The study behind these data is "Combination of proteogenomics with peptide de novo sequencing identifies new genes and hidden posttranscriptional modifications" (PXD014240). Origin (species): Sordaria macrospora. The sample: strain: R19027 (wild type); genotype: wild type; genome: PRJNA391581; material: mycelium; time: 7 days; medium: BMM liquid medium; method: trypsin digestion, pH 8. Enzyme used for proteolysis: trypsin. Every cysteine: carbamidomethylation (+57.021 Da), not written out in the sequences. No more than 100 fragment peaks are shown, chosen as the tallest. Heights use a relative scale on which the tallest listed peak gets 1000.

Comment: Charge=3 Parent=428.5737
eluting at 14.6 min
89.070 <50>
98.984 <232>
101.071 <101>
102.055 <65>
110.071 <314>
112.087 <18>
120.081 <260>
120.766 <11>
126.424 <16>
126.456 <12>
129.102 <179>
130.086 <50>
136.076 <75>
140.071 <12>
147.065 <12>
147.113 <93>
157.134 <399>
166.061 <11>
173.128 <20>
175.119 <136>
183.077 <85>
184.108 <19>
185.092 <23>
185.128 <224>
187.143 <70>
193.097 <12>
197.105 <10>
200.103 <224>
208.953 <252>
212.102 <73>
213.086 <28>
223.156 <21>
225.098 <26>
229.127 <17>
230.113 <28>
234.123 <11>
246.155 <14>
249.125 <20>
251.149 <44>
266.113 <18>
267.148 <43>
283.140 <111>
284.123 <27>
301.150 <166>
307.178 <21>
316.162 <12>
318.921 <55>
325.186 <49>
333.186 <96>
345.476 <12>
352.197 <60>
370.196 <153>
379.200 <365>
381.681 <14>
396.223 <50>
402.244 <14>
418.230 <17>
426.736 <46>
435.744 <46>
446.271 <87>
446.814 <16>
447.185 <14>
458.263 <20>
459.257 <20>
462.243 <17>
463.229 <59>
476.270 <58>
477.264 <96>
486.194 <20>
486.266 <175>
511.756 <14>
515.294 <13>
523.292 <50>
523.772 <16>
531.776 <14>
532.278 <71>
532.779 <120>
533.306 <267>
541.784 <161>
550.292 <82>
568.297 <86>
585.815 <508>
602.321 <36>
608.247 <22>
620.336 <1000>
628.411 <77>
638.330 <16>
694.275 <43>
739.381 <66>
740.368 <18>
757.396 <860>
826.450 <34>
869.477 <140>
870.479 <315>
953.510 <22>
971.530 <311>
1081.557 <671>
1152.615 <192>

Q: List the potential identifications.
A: IAQTLHSSLSAR - high, 99%

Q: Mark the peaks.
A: y1 +R = 175.12; y2 +A = 246.16; y3 +S = 333.19; y4 +L = 446.27; y5 +S = 533.31; y6 +S = 620.34; y7 +H = 757.40; y7++ = 379.20; y8 +L = 870.48; y8++ = 435.74; y9 +T = 971.53; y9++ = 486.27; y10++ +Q = 550.29; y11++ +A = 585.82; b2 +IA = 185.13; b9++ = 476.27; y2-NH3 = 229.13; y3-NH3 = 316.16; y5-H2O = 515.29; y6-H2O = 602.32; y7-H2O = 739.38; y7-NH3 = 740.37; y7-H2O++ = 370.20; y8-H2O++ = 426.74; y9-H2O = 953.51; y9-H2O++ = 477.26; y10-NH3++ = 541.78; y11-H2O = 1152.62; b4-H2O = 396.22; a2 = 157.13; int. HS-CO = 197.11; int. AQ = 200.10; int. QT-H2O = 212.10; int. LH-CO = 223.16; int. HS = 225.10; int. QT = 230.11; int. LH = 251.15; int. AQT-H2O = 283.14; int. AQT = 301.15; int. TLH = 352.20; imm Q = 101.07; imm H = 110.07; imm R-NH3 = 112.09

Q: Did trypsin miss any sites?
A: Missed sites: 0.

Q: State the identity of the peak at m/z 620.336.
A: For m/z 620.336, the assignment is y6: the last 6 residues (SSLSAR), charge 1+.

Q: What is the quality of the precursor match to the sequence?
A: Error in ppm: -0.1 (calculated m/z 428.5737).